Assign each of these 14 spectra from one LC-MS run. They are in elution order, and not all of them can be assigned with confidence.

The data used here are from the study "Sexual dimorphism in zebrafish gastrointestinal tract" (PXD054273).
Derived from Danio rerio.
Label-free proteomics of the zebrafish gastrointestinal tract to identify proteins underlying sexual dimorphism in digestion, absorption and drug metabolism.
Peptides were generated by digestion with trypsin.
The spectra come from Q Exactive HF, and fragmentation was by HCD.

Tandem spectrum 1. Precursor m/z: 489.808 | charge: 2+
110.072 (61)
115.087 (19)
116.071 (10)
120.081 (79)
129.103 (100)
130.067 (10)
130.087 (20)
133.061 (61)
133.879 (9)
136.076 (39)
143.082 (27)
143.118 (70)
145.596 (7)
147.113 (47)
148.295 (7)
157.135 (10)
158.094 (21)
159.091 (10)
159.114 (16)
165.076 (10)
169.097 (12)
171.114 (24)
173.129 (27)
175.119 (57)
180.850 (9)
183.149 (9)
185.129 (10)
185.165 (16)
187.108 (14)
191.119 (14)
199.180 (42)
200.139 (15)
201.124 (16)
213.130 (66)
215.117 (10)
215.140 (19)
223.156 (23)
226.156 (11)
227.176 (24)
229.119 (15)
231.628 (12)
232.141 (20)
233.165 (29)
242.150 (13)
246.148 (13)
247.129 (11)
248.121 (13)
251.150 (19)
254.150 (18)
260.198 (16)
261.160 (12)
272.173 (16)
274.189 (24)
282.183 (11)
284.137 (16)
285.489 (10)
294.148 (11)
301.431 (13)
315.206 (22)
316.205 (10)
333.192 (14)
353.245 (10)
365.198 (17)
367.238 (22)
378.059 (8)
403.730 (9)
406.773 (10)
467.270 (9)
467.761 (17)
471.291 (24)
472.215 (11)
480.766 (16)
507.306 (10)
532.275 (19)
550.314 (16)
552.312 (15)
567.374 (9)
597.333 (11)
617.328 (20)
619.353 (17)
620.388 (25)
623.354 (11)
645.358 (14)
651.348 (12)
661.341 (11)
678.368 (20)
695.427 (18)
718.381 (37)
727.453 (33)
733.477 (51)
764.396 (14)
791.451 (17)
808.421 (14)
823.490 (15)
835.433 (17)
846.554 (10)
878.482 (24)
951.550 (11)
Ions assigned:
- immonium H, 110.07
- y1, 133.06
- b2, 200.14
- y2-NH3, 229.12
- y2, 246.15
- b5^2, 254.15
- b7^2, 367.24
- b5, 507.31
- b6, 620.39
- b7, 733.48
- b8, 846.55
Best match: KAHGILLLN
Match probability: 0.45

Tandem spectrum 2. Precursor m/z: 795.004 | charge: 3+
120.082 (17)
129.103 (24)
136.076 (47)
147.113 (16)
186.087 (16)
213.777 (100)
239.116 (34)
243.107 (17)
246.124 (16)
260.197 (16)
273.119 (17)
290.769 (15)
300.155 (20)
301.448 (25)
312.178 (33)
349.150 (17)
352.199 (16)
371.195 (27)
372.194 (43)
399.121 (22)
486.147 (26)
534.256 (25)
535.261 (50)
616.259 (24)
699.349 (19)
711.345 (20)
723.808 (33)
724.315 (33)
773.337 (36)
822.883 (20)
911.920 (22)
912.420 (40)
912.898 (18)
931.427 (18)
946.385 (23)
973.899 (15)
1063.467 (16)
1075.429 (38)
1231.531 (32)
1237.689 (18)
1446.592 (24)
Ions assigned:
- immonium F, 120.08
- internal GAG, 186.09
- internal SGAG, 273.12
- y2, 312.18
- b4-H2O, 399.12
- b5-H2O, 486.15
- y11^2, 616.26
- y14^2, 723.81
- y14^2 iso1, 724.32
- y15^2, 773.34
- y16^2, 822.88
- y18-NH3^2, 931.43
- y8, 946.39
- y9, 1075.43
- y11, 1231.53
- y14, 1446.59
Best match: EDDGSSFVVSGAGVEEDSSTDHR picked at isotope +1
Match probability: 0.90
Formula: C95H144N28O44
Protein match: Tartrate-resistant acid phosphatase type 5 (acp5b, Q6DHF5)
Residues the ladder does not order: E1-F7, S10-A12, G13-V14, E16-D21, H22-R23

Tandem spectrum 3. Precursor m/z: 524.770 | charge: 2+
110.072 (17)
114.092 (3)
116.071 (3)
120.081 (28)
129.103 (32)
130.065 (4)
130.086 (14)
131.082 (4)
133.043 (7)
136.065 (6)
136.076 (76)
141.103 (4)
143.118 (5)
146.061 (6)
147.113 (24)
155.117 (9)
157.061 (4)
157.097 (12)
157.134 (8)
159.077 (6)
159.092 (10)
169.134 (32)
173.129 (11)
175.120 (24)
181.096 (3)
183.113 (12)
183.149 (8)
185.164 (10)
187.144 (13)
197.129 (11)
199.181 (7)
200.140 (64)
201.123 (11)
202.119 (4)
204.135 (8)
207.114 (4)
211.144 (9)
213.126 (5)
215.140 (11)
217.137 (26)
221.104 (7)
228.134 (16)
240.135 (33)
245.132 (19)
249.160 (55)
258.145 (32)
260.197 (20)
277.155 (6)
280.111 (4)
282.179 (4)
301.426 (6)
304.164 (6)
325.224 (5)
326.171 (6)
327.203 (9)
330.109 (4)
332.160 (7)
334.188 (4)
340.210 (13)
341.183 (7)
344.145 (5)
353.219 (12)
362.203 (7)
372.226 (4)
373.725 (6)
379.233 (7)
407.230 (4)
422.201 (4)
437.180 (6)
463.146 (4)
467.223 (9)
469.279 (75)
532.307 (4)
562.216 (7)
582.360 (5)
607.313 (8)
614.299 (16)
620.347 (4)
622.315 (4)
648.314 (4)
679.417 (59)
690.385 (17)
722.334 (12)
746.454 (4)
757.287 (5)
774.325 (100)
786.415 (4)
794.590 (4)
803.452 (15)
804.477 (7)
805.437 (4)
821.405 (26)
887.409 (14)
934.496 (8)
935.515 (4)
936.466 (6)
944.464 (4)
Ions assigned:
- y1-H2O, 129.10
- y1-NH3, 130.09
- y1, 147.11
- immonium W, 159.09
- a2, 200.14
- b2, 228.13
- y2, 260.20
- y4^2, 304.16
- b3, 327.20
- y4, 607.31
- y5, 722.33
- y6, 821.41
- y7, 934.50
Best match: NLVDEW[+31.9898]LK
Match probability: 0.75

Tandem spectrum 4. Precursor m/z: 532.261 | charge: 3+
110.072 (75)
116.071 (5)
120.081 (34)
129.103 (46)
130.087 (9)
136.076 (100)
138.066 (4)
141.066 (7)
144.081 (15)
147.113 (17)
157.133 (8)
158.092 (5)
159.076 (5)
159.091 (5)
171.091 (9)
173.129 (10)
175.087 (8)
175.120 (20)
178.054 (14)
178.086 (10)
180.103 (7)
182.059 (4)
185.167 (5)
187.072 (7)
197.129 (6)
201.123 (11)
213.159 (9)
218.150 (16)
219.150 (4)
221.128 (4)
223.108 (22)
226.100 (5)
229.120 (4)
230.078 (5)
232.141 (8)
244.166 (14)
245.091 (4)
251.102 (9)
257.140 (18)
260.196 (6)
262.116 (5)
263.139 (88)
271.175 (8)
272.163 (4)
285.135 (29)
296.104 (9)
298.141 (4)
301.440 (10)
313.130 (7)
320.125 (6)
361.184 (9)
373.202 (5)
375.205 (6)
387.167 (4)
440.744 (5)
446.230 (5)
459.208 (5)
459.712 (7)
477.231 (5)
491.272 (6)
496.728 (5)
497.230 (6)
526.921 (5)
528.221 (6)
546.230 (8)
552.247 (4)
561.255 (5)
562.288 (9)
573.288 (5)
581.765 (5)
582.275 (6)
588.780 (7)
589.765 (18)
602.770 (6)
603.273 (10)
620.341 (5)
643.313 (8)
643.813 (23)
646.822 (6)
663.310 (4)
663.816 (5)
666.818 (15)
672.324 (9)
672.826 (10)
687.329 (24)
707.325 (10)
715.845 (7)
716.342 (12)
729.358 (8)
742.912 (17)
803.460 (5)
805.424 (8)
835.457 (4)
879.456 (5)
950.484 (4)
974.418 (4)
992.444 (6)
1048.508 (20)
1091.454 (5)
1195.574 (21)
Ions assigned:
- immonium H, 110.07
- immonium F, 120.08
- immonium Y, 136.08
- a2, 257.14
- y2, 263.14
- b2, 285.14
- b4, 528.22
- b8^2, 546.23
- b9^2, 602.77
- y10-H2O^2, 646.82
- b10^2, 666.82
- y11^2, 729.36
- b8, 1091.45
Best match: HFNEYRDELKPF
Match probability: 0.98
Formula: C74H103N19O21
Protein match: Apolipoprotein A-Ib (apoa1b, A0A0R4IKF0)
Residues the ladder does not order: N3-E4, Y5-E8, P11-F12

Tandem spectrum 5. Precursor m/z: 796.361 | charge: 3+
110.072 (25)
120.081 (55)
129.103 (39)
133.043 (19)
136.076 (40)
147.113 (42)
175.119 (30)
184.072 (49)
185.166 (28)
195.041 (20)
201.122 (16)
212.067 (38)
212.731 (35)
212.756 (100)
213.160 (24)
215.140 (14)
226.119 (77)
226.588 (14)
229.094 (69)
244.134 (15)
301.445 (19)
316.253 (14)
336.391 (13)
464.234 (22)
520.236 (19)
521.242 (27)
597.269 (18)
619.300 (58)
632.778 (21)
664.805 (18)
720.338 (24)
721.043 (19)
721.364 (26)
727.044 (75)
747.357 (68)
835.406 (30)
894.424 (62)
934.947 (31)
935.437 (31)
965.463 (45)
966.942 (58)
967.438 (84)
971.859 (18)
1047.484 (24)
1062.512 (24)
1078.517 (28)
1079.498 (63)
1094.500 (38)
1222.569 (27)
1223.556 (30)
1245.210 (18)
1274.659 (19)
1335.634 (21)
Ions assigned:
- immonium H, 110.07
- immonium F, 120.08
- immonium C(cam), 133.04
- y1, 175.12
- b2-NH3, 212.07
- b2, 229.09
- y5, 619.30
- y6, 747.36
- y7, 894.42
- y8, 965.46
- y16^2, 966.94
- y16^2 iso1, 967.44
- y18^2, 1079.50
- y9, 1094.50
- y10, 1222.57
- y11, 1335.63
Best match: NNPQPTM[+15.9949]HDIQEAFQGNLC[+57.0215]R picked at isotope +1
Match probability: 0.90
Also possible: NNPQP[+15.9949]TMHDIQEAFQGNLC[+57.0215]R picked at isotope +1 - 0.10
Formula: C98H152N32O34S2
Protein match: Xanthine dehydrogenase/oxidase (xdh, E7F022)
Residues the ladder does not order: P3-Q4, P5-D9, G16-C19

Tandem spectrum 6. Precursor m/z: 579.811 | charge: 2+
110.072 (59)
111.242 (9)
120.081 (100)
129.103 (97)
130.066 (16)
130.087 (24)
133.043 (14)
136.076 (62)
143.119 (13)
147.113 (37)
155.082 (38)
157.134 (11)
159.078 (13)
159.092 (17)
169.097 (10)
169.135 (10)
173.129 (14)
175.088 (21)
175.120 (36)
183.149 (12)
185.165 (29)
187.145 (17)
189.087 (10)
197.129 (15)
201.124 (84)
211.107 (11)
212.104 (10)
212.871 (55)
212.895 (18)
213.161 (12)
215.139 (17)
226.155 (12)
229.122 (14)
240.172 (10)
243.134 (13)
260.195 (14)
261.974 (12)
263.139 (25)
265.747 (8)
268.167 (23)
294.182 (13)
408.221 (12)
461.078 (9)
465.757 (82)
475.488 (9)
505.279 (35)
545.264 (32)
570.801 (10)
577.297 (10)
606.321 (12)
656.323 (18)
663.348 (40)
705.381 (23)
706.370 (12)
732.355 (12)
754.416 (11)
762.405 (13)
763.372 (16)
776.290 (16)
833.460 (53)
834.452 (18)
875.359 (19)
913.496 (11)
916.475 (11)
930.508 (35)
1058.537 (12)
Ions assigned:
- immonium F, 120.08
- y1-H2O, 129.10
- y1-NH3, 130.09
- y1, 147.11
- a2, 201.12
- b2-H2O, 211.11
- b2, 229.12
- internal LPG, 268.17
- y2, 294.18
- y3, 408.22
- y9^2, 465.76
- y4, 505.28
- p-H2O^2, 570.80
- y5, 606.32
- y6, 663.35
- y8, 833.46
- y9, 930.51
Best match: DLPGIGTPNFK
Match probability: 0.99
Formula: C53H83N13O16
Residues the ladder does not order: D1-L2, G4-I5

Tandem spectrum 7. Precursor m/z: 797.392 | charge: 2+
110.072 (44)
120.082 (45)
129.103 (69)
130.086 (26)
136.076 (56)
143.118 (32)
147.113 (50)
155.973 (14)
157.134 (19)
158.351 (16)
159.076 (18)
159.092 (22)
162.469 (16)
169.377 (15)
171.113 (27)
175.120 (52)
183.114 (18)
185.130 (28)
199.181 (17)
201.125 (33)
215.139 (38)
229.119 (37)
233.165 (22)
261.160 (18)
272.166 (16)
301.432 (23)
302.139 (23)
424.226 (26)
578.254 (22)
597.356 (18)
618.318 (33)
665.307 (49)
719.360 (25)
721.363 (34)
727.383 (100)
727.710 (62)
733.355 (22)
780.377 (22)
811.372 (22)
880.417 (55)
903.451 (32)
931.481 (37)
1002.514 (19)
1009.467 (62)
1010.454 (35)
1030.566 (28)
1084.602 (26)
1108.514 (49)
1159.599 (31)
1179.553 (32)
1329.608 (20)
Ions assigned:
- immonium F, 120.08
- a2, 157.13
- y1, 175.12
- b2, 185.13
- y5, 618.32
- y6, 733.36
- y7, 880.42
- y8, 1009.47
- y9, 1108.51
- y10, 1179.55
Best match: ALTEAVEFDNSIER
Match probability: 0.99
Formula: C68H108N18O26
Protein match: Intestinal-type alkaline phosphatase isoform X1 (alpi.2, A0AC58IF05)
Residues the ladder does not order: A1-L2, T3-E4, N10-E13

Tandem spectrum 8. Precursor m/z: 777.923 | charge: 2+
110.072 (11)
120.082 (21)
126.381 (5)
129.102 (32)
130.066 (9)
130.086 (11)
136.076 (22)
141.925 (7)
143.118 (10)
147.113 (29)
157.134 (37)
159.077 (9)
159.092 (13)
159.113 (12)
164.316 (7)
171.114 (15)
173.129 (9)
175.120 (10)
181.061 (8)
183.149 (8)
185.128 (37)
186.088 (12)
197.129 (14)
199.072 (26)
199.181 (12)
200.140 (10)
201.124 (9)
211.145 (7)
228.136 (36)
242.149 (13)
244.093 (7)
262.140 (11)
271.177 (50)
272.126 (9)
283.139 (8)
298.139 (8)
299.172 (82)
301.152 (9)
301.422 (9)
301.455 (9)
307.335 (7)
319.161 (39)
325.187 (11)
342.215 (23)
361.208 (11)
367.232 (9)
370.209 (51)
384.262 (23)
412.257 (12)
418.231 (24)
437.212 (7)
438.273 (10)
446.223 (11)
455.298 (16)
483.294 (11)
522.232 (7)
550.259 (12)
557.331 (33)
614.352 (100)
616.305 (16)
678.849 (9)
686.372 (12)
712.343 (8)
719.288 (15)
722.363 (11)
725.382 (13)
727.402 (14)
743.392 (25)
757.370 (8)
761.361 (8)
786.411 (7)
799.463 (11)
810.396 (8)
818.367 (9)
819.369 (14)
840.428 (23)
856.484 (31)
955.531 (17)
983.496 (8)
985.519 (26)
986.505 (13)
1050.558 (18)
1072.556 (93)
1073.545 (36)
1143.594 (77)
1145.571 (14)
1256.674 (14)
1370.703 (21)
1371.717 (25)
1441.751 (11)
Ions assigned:
- y1-H2O, 129.10
- y1-NH3, 130.09
- internal GL-CO, 143.12
- y1, 147.11
- a2, 157.13
- internal AS, 159.08
- internal GL, 171.11
- b2, 185.13
- internal AGG, 186.09
- internal PV, 197.13
- internal GGL, 228.14
- b3, 242.15
- a4, 271.18
- internal VD[+57.0215], 272.13
- b4, 299.17
- y2-H2O, 301.15
- y2, 319.16
- a5, 384.26
- b5, 412.26
- y3, 418.23
- a6, 455.30
- b6, 483.29
- y5, 614.35
- y6-H2O, 725.38
- y6, 743.39
- y7, 856.48
- y8, 985.52
- y9, 1072.56
- y10, 1143.59
- y11, 1256.67
- y13, 1370.70
- y13 iso1, 1371.72
- y14, 1441.75
Best match: IAGGLASELEPVVD[+57.0215]K
Match probability: 0.75

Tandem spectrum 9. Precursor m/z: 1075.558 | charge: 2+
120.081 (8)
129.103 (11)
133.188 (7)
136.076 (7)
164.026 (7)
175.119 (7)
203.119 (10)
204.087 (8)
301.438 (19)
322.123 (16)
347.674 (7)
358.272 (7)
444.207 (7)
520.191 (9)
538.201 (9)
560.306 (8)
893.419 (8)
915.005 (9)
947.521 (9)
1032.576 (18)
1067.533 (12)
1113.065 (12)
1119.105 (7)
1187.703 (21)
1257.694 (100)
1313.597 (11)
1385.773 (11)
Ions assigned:
- immonium F, 120.08
- immonium Y, 136.08
- y1, 175.12
- b2, 322.12
- internal SELN, 444.21
- b4-H2O, 520.19
- b4, 538.20
- y5, 560.31
- b7, 893.42
- y17^2, 915.01
- y9, 1032.58
- y12, 1257.69
- y13, 1385.77
Best match: [+43.0058]-FMSELNKPGAPYVLSLANR
Match probability: 0.35

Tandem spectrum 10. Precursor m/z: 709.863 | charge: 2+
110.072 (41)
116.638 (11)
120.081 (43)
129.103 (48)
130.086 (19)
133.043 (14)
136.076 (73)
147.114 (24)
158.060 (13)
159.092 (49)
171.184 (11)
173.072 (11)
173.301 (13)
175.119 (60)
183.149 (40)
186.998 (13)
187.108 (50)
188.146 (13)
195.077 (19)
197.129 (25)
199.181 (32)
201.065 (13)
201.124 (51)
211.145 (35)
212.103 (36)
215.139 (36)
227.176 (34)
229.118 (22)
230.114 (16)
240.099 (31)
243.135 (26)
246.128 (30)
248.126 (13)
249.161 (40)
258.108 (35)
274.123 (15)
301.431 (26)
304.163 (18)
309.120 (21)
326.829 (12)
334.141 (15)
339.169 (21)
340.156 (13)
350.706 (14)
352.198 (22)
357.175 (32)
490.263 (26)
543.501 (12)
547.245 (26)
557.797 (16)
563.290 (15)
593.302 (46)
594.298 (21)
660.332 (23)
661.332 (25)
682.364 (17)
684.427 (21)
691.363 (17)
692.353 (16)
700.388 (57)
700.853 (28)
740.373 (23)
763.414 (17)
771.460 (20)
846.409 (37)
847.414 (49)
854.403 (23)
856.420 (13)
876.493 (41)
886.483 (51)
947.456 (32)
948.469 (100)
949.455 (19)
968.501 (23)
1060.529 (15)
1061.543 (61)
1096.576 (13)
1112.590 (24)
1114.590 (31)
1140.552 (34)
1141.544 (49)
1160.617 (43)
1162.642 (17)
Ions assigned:
- immonium W, 159.09
- y1, 175.12
- a2, 230.11
- b2-H2O, 240.10
- b2, 258.11
- y2, 304.16
- b3-H2O, 339.17
- b3-NH3, 340.16
- b3, 357.18
- y4, 547.25
- y5, 660.33
- y5 iso1, 661.33
- y6, 846.41
- y6 iso1, 847.41
- y7, 947.46
- y8, 1060.53
Best match: QEVLTWLNEER picked at isotope +2
Match probability: 0.99
Formula: C62H97N17O21
Protein match: Serine/threonine-protein phosphatase 6 regulatory subunit 2 isoform X1 (ppp6r2b, A0AC58HWN3)
Residues the ladder does not order: Q1-E2, N8-E9

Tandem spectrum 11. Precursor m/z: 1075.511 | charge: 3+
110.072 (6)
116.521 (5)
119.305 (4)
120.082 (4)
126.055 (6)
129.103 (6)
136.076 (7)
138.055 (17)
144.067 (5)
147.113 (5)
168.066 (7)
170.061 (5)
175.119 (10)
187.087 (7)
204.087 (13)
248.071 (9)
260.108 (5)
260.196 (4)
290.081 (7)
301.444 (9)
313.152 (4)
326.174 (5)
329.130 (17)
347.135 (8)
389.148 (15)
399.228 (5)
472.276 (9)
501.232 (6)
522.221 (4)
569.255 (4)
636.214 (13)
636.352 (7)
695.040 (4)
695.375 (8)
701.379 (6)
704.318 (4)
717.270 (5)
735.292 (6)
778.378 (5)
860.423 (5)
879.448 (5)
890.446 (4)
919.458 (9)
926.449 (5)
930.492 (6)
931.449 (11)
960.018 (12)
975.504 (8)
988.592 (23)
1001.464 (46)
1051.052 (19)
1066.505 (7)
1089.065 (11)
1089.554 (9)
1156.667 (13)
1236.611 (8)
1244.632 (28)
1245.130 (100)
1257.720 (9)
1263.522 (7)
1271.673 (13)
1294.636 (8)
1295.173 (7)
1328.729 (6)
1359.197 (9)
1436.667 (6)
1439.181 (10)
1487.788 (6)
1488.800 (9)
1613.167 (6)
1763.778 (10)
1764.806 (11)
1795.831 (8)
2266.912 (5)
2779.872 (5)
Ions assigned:
- immonium H, 110.07
- y1, 175.12
- b2, 248.07
- internal PSQ, 313.15
- internal EVP, 326.17
- b3-H2O, 329.13
- b3, 347.14
- internal VC[+57.0215]E, 389.15
- y8^2, 501.23
- b5, 636.21
- b6-H2O, 717.27
- b6, 735.29
- y8, 1001.46
- y22^2, 1244.63
- y22^2 iso1, 1245.13
- y15, 1795.83
Best match: C[+57.0215]SVC[+57.0215]EVPSQPIAVHSQDLTIPTC[+57.0215]PQGWR picked at isotope +2
Match probability: 0.75
Also possible: C[+57.0215]SVC[+57.0215]EVPSQPIAVHSQ[+0.9840]DLTIPTC[+57.0215]PQGWR picked at isotope +1 - 0.10
Protein match: Collagen alpha-6(IV) chain isoform X1 (col4a6, A0A8M6Z091)

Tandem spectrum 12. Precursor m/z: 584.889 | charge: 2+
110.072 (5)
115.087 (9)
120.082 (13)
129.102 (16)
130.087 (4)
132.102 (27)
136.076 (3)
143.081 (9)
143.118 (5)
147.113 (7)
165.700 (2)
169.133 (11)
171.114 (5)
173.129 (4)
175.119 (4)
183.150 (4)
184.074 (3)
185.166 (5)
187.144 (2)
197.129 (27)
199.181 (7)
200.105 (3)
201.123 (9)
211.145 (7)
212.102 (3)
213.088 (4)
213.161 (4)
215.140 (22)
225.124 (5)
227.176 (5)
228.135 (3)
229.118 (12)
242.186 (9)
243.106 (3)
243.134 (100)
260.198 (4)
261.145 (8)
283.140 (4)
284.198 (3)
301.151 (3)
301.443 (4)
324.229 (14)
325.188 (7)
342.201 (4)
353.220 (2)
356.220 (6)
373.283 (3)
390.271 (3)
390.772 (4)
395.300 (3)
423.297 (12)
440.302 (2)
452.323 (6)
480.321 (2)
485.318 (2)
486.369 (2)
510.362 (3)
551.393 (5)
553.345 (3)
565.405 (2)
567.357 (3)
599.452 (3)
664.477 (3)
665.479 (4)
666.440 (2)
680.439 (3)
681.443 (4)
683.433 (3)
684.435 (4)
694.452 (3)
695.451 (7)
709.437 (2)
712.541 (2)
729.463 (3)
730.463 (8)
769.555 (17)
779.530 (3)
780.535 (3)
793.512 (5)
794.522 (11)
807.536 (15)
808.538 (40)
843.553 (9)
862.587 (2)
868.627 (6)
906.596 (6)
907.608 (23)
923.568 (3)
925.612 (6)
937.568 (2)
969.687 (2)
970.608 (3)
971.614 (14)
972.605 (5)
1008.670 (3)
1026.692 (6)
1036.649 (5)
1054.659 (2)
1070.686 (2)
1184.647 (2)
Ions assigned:
- a2, 115.09
- y1-H2O, 129.10
- y1-NH3, 130.09
- b2, 143.08
- y1, 147.11
- b3, 200.11
- y2-H2O, 242.19
- y2, 260.20
- b4-H2O, 283.14
- b4, 301.15
- y3, 373.28
- y4, 486.37
- y5, 599.45
- y6, 712.54
- y7, 769.56
- y8, 868.63
- y9, 969.69
- y10-H2O, 1008.67
- y10, 1026.69
Best match: AAGTVGLLILLK
Match probability: 0.90
Formula: C55H101N13O14
Protein match: Dehydrogenase/reductase SDR family member 7B (dhrs7b, Q566S6)
Residues the ladder does not order: none

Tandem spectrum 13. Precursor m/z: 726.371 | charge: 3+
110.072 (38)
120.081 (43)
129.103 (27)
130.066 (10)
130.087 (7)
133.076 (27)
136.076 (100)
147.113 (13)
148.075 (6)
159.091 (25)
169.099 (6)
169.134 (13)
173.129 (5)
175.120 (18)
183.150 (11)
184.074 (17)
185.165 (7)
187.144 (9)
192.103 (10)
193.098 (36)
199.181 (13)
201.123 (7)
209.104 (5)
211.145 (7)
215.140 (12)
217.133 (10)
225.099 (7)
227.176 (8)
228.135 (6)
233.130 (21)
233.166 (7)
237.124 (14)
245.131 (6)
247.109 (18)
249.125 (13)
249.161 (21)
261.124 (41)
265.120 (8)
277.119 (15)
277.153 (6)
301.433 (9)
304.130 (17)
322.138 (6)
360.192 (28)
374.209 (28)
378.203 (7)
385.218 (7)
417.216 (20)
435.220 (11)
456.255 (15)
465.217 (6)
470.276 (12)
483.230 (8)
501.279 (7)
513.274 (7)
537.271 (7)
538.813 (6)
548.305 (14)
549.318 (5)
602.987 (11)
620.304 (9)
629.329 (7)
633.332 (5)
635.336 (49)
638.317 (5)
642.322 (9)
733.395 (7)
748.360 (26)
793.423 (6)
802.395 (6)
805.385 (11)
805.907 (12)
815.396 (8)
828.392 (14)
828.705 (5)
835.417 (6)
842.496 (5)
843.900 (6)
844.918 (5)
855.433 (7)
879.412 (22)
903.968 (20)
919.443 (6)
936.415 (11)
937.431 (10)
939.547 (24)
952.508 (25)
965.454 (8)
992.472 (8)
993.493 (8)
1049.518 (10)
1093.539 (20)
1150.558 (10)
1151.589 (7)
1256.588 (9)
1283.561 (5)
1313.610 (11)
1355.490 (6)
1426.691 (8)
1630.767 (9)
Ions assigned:
- immonium H, 110.07
- y1-H2O, 129.10
- y1-NH3, 130.09
- immonium Y, 136.08
- y1, 147.11
- a2, 237.12
- b2-H2O, 247.11
- b2, 265.12
- b3-H2O, 360.19
- internal LPY, 374.21
- b3, 378.20
- y3, 385.22
- y4, 456.26
- internal PYLY, 537.27
- internal PYLYT, 638.32
- y5, 642.32
- b6-H2O, 733.40
- y6, 805.39
- y13^2, 843.90
- y7, 936.42
- y8, 1049.52
- y9, 1150.56
- y10, 1313.61
- y11, 1426.69
Best match: YTLLPYLYTLMYE[+57.0215]AHTK
Match probability: 0.35
Also possible: [+57.0215]-YTLLPYLYTLMYEAHTK - 0.30

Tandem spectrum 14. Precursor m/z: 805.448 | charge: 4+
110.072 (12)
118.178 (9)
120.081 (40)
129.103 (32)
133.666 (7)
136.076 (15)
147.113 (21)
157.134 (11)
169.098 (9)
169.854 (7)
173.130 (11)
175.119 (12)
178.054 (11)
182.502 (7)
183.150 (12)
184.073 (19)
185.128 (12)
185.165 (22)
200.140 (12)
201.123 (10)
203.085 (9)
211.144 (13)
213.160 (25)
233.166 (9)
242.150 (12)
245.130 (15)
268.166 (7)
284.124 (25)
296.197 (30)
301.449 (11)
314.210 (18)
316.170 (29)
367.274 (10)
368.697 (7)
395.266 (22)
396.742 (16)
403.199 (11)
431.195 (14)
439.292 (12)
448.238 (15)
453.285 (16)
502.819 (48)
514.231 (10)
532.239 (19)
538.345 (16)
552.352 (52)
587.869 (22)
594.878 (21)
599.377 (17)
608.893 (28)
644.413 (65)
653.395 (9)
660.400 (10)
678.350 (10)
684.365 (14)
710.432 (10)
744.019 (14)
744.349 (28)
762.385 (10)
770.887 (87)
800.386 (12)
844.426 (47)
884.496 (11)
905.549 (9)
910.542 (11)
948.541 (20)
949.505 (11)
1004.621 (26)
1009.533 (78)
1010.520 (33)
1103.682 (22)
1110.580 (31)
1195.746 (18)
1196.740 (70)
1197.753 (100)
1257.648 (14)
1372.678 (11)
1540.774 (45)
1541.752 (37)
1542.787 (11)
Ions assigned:
- immonium H, 110.07
- immonium F, 120.08
- y1-H2O, 129.10
- y1, 147.11
- internal IA-CO, 157.13
- internal PA, 169.10
- internal LS-CO, 173.13
- internal IA, 185.13
- internal VI-CO, 185.17
- internal LS, 201.12
- internal AM, 203.09
- internal VI, 213.16
- internal ML, 245.13
- internal PAD, 284.12
- internal ILS-H2O, 296.20
- internal ILS, 314.21
- internal IAM, 316.17
- b7^2, 396.74
- internal FPAD, 431.20
- y4, 448.24
- b8^2, 453.29
- b9^2, 502.82
- internal PADFT, 532.24
- b10^2, 552.35
- b11^2, 608.89
- b12^2, 644.41
- y6, 684.37
- y14-NH3^2, 762.39
- y14^2, 770.89
- y15^2, 844.43
- b8, 905.55
- b9, 1004.62
- y9, 1009.53
- b10, 1103.68
- y10, 1110.58
- y11, 1257.65
- y12, 1372.68
- y14, 1540.77
Best match: KILSHNVIVVIAMLFPADFTPEVHVSVDK
Match probability: 0.99
Formula: C150H240N36O40S
Residues the ladder does not order: K1-V7, M13-L14, P16-A17, P21-V23, H24-V25, S26-D28